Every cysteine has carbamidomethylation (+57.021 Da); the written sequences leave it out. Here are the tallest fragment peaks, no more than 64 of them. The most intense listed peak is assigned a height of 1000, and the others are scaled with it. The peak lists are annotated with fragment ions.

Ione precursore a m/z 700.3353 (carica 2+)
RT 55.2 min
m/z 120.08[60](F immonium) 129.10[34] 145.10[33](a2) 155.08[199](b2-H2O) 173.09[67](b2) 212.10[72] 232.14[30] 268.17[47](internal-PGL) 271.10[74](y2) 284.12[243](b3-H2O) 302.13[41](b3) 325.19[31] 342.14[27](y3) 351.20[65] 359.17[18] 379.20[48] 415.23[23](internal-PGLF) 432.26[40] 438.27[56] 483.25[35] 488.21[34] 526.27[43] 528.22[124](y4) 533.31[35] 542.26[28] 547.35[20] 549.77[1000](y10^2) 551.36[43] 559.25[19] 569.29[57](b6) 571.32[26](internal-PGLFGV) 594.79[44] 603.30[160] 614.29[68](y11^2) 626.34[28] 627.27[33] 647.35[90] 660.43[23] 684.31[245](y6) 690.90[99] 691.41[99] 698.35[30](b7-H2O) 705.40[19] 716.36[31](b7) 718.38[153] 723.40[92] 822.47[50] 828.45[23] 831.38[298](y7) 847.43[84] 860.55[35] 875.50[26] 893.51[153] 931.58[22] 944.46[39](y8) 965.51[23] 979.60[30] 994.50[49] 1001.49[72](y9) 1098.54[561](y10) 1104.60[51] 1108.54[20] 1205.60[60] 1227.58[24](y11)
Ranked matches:
- ATEPGLFGVWAHN(+0.98), probability 99%
Mods: deamidation on N13
Chemical formula: C65H90N16O19
Precursor mass error: -0.5 ppm
Bond coverage: 9 of 12
Neutral mass: 1398.656 Da

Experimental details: Derived from Homo sapiens. Note that fragmentation was by HCD.